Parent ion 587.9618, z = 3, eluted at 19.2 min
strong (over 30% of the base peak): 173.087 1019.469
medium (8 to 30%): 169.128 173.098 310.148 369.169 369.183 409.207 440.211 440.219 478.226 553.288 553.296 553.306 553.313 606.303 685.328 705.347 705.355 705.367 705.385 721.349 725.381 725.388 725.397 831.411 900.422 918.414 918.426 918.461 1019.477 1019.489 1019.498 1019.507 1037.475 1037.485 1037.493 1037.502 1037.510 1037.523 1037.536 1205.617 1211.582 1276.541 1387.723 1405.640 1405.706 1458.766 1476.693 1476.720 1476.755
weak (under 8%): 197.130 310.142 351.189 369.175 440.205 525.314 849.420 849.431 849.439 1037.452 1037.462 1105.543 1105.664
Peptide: VPPDPAQSGSTPAAEALPG (confidence 99%)
Elemental formula: C76H120N20O28 | Theoretical neutral mass: 1760.8581 Da | Error: +3.1 ppm | Intensity explained: 33% | Bond coverage: 9 of 18 | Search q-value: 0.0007 | Protein: Integral membrane protein DGCR2/IDD (DGCR2, P98153) | Protein's organism: Homo sapiens | Stretches of unproven order: V1-P2, P3-D4, P5-Q7, S8-G9, S10-T11, P12-A13, A14-E15, P18-G19
Annotated peaks: a_2+ (169.128); y_2+ (173.087); b_2+ (197.130); internal-PPD (310.142); internal-PAAE (369.175); b_4+ (409.207); internal-PAAEA (440.211); internal-PPDPA (478.226); internal-PAAEAL (553.296); b_7+ (705.355); y_8+ (725.381); b_9-H2O+ (831.411); b_9+ (849.420); b_10-H2O+ (918.426); b_11-H2O+ (1019.477); b_11+ (1037.493); b_13+ (1205.617); b_15+ (1405.640); b_16+ (1476.693)

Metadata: The analysed material came from Homo sapiens. The sample: run type: fraction series; strain: IHW09031; material: HLA-homozygous B lymphoblastoid cells; medium: RPMI with 15% fetal bovine serum and sodium pyruvate; extract: HLA-DQ-bound peptides (SPVL3 antibody affinity eluate); fraction: RP-HPLC fraction 19. Protease digestion: not performed. Acquisition was done on TripleTOF 5600.